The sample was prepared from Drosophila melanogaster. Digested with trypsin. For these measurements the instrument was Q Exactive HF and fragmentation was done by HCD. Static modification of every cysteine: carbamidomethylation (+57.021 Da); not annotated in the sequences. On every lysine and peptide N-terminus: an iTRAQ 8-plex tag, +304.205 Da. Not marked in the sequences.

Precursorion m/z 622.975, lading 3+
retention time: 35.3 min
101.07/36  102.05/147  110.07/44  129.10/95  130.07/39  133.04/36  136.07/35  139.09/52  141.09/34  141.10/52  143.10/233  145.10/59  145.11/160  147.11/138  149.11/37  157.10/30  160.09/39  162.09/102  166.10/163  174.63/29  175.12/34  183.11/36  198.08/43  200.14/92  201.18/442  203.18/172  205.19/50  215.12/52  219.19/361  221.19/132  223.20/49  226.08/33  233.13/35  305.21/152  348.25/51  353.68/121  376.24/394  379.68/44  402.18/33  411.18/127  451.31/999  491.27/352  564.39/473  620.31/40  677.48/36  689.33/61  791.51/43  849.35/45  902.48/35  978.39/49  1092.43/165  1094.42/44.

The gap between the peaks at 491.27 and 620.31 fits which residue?
Between the peaks lies a gap of 129.04, matching glutamate (E), for which the residue mass is 129.04.

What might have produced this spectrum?
ADES(+79.97)CENLIK (0.99)

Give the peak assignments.
102.05 (E immonium), 133.04 (C(cam) immonium), 305.21 (tag ion), 348.25 (a1), 376.24 (b1), 451.31 (y1), 491.27 (b2), 564.39 (y2), 620.31 (b3), 677.48 (y3), 689.33 (b4-H3PO4), 791.51 (y4), 849.35 (b5-H3PO4), 978.39 (b6-H3PO4), 1092.43 (b7-H3PO4)

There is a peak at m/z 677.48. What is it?
The ion y3 gives the peak at m/z 677.48; it corresponds to the last 3 residues (LIK), charge 1+.